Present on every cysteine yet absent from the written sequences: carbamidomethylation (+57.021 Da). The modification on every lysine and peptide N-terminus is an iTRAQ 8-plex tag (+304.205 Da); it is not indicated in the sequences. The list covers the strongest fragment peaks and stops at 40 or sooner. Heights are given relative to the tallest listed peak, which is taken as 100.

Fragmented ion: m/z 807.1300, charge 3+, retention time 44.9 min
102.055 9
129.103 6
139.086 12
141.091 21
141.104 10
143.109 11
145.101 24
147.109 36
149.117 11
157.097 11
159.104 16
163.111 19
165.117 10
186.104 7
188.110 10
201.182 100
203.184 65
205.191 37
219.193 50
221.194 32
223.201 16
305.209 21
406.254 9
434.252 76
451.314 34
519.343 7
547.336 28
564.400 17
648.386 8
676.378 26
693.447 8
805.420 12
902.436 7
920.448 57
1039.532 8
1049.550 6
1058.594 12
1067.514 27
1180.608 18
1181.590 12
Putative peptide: ELEEDFIKNELK
Conf.: 0.99
Calculated monoisotopic mass: 2418.3774 Da
Precursor error: -3.8 ppm
Neutral mass: 2418.368 Da
Residues whose order the peaks leave open: K8-N9
Fragment ions:
102.055	immonium E
305.209	intact tag
406.254	a1
434.252	b1
451.314	y1
519.343	a2
547.336	b2
564.400	y2
648.386	a3
676.378	b3
693.447	y3
805.420	b4
902.436	b5-H2O
920.448	b5
1067.514	b6
1180.608	b7

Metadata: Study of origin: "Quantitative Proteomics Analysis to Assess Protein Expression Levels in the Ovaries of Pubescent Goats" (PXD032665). Sampled organism(s): Capra hircus. Sample details: strain: Anhui white goat; material: ovary; itraq mix: prepubertal and pubertal ovaries. Protease for the digest: trypsin. The mass spectrometer was Q Exactive HF.